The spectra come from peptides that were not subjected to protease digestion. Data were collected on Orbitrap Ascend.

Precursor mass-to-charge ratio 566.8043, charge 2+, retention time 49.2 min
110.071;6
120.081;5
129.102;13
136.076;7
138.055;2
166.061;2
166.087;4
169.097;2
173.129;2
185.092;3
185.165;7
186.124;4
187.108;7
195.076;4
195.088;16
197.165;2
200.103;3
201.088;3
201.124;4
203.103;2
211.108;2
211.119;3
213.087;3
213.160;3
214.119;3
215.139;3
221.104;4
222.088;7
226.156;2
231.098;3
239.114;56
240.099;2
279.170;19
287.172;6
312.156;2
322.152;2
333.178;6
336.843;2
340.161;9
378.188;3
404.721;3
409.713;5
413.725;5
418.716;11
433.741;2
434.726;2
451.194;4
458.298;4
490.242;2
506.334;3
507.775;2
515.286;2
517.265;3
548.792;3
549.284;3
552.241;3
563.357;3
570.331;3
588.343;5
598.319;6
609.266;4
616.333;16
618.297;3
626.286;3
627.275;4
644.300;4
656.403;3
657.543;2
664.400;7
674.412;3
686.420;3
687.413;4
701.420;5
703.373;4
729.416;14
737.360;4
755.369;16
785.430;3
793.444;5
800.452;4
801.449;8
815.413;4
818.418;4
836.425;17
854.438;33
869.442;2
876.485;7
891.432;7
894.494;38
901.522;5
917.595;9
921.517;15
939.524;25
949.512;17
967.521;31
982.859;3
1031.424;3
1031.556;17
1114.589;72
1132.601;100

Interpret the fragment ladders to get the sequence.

Charge 2+ and m/z 566.8043 put the neutral mass of the precursor at 1131.594 Da.

y series from the C-terminal end, starting value H2O + H+ (19.018):
y1 166.087: +147.069 = F
y2 279.170: +113.083 = L/I
y4 506.334: +227.164 = perhaps K + V (order unknown)
y5 563.357: +57.023 = G
y6 664.400: +101.043 = T
y7 793.444: +129.044 = E
y8 894.494: +101.050 = T
y9 1031.556: +137.062 = H
Step from the last y ion to MH+: 101.05 = T

Stepping through the b ions from the N-terminus, beginning from a proton (1.007):
b2 239.114: +238.107 = perhaps H + T (order unknown)
b3 340.161: +101.047 = T
b(n) 627.275: +287.114 = perhaps T + W (order unknown)
b(n) 755.369: +128.094 = K
b(n) 854.438: +99.069 = V
b(n) 967.521: +113.083 = L/I
From the last b ion to the whole peptide (MH+, less water): 147.07 = F

Peptide match THTETGKVLF; calc. mass 1131.592 Da. The steps do not tell L from I, so the letters chosen there are not shown by the ladders.

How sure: near certain
Identified fragments:
- 166.087: y1
- 279.170: y2
- 506.334: y4
- 563.357: y5
- 664.400: y6
- 793.444: y7
- 894.494: y8
- 1031.556: y9
- 239.114: b2
- 340.161: b3
- 627.275: b6
- 755.369: b7
- 378.188: b7^2
- 854.438: b8
- 967.521: b9
- 876.485: y8-18
- 221.104: b2-18
- 322.152: b3-18
- 451.194: b4-18
- 552.241: b5-18
- 609.266: b6-18
- 737.360: b7-18
- 836.425: b8-18
- 418.716: b8-18^2
- 949.512: b9-18
- 211.119: a2
- 939.524: a9
- 1132.601: precursor
- 185.165: int. VL-28
- 186.124: int. GK
- 203.103: int. TE-28
- 213.087: int. TE-18
- 213.160: int. VL
- 231.098: int. TE
- 287.172: int. TGK
- 110.071: imm H
- 120.081: imm F